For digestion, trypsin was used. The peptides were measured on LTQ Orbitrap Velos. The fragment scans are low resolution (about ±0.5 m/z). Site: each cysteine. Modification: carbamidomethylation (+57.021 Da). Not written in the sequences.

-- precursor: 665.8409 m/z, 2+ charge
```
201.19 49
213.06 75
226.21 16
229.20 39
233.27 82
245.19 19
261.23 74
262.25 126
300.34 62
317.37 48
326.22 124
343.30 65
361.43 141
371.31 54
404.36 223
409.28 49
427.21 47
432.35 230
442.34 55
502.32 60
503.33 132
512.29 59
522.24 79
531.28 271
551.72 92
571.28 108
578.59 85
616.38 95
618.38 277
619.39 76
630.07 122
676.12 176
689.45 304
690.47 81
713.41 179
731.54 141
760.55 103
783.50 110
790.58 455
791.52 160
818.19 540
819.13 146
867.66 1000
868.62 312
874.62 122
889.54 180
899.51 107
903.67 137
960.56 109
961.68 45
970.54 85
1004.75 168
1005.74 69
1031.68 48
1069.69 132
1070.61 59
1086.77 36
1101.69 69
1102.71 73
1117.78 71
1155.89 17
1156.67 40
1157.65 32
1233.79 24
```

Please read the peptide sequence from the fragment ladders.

Precursor record: m/z 665.8409 | charge 2+ | neutral mass 1329.667 Da.

Take water plus a proton (19.018) as the start and read the y series from the C-terminus:
y2 262.25: +243.23 = possibly D + K/Q, or E + N, or G + W, or R + S
y3 361.43: +99.18 = V
y4 432.35: +70.92 = A
y5 618.38: +186.03 = W
y6 689.45: +71.07 = A
y7 760.55: +71.10 = A
y8 889.54: +128.99 = E
y9 960.56: +71.02 = A
y10 1031.68: +71.12 = A
y11 1102.71: +71.03 = A
Beyond the last y ion, up to the whole peptide (MH+): 227.96 = possibly D + L/I, or E + V, or M + P, or N + N

b series, N-terminal end first, starting from the mass of a proton (1.007):
b2 229.20: +228.19 = possibly D + L/I, or E + V, or M + P, or N + N
b3 300.34: +71.14 = A
b4 371.31: +70.97 = A
b5 442.34: +71.03 = A
b6 571.28: +128.94 = E
b8 713.41: +142.13 = possibly A + A
b9 899.51: +186.10 = W
b10 970.54: +71.03 = A
b11 1069.69: +99.15 = V
b12 1156.67: +86.98 = S
Between the last b ion and the whole peptide (MH+ - H2O): 155.99 = R

Reading, N- to C-terminus: [228.19]AAAEAAWAVSR (unresolved stretches are given as masses).

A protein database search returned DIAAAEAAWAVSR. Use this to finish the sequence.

DI weighs 228.111, for the gap of 228.19.
Its calculated mass is 1329.668 Da, and the precursor gives 1329.667.

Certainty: secure
Matched peaks: y2 +SR 262.25, y3 +V 361.43, y4 +A 432.35, y5 +W 618.38, y6 +A 689.45, y7 +A 760.55, y8 +E 889.54, y9 +A 960.56, y10 +A 1031.68, y11 +A 1102.71, b2 +DI 229.20, b3 +A 300.34, b4 +A 371.31, b5 +A 442.34, b6 +E 571.28, b8 +AA 713.41, b9 +W 899.51, b10 +A 970.54, b11 +V 1069.69, b12 +S 1156.67, y2-17 245.19, a2 201.19, y5+i 619.39, y6+i 690.47, y9+i 961.68, b11+i 1070.61, b12+i 1157.65